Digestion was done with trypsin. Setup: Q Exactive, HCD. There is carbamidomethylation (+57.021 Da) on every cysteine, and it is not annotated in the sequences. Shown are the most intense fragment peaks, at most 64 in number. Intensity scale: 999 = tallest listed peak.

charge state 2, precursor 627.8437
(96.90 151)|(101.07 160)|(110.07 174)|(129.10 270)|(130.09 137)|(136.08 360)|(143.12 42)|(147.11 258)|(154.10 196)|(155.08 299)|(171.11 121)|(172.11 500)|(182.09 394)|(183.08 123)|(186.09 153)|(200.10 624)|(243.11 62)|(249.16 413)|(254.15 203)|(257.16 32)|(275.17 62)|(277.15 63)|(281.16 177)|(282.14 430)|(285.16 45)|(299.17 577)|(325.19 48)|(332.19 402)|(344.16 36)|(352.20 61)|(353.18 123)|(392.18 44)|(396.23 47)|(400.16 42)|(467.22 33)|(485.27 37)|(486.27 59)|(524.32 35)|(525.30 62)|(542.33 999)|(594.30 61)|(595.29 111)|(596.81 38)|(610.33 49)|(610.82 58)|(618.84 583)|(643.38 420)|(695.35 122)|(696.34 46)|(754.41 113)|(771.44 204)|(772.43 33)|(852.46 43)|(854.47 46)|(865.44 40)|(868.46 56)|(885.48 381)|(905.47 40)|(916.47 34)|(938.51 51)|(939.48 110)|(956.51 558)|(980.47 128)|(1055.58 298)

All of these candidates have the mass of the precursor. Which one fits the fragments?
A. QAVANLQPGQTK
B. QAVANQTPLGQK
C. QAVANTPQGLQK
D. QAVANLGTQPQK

B fits best.

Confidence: 0.99
What each peak is:
m/z 147.11: y1
m/z 275.17: y2
m/z 332.19: y3
m/z 542.33: y5
m/z 643.38: y6
m/z 771.44: y7
m/z 885.48: y8
m/z 956.51: y9
m/z 1055.58: y10
m/z 200.10: b2
m/z 299.17: b3
m/z 129.10: y1-H2O
m/z 130.09: y1-NH3
m/z 257.16: y2-H2O
m/z 525.30: y5-NH3
m/z 754.41: y7-NH3
m/z 868.46: y8-NH3
m/z 938.51: y9-H2O
m/z 939.48: y9-NH3
m/z 182.09: b2-H2O
m/z 183.08: b2-NH3
m/z 281.16: b3-H2O
m/z 282.14: b3-NH3
m/z 352.20: b4-H2O
m/z 353.18: b4-NH3
m/z 467.22: b5-NH3
m/z 594.30: b6-H2O
m/z 595.29: b6-NH3
m/z 695.35: b7-H2O
m/z 696.34: b7-NH3
m/z 101.07: a1
m/z 172.11: a2
m/z 618.84: precursor-H2O++
m/z 143.12: AV-CO internal
m/z 171.11: AV internal
m/z 186.09: AN internal
m/z 243.11: NQ internal
m/z 285.16: VAN internal
m/z 344.16: NQT internal
m/z 396.23: PLGQ internal